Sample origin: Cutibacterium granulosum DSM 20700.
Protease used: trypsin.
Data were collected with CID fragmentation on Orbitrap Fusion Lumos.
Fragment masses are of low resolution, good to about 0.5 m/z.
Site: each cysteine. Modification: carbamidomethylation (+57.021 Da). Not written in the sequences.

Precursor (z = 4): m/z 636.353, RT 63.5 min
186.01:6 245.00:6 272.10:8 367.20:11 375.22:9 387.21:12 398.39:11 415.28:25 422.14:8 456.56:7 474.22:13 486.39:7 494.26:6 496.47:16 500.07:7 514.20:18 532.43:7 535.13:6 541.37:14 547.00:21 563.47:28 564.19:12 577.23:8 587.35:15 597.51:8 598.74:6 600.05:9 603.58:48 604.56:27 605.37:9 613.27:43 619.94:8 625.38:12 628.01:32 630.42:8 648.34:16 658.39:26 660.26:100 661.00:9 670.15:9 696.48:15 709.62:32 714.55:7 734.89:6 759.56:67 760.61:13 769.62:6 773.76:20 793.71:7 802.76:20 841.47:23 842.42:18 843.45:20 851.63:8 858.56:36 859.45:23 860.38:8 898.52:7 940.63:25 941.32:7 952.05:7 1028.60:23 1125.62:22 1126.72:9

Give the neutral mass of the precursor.
Neutral mass: 2541.383 Da; formula: (m/z − 1.00728) × 4.

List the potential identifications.
FAEHDLQVGQVLLTVHDLVRPR, 0.99

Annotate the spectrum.
  660.26 y(11)(2+)
  603.58 y(10)(2+)
  613.27 b(11)(2+)
  709.62 y(12)(2+)
  563.47 b(10)(2+)
  940.63 b(8)
  841.47 b(7)
  1125.62 b(10)
  547.00 y(9)(2+)
  773.76 y(13)(2+)
  496.47 y(8)(2+)
  1126.72 b(10) M+1
  851.63 y(15)(2+)
  272.10 y(2)
  952.05 b(17)(2+)
  535.13 y(14)(3+)

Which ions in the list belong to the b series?
b7, b8, b10, b11 and b17.

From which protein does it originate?
Glutamate 5-kinase (proB, U1F8U6), residues 99 to 120.

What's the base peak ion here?
The ion at m/z 660.26 is y(11)(2+), corresponding to the last 11 residues (LLTVHDLVRPR), charge 2+.

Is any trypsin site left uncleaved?
Missed cleavages: none.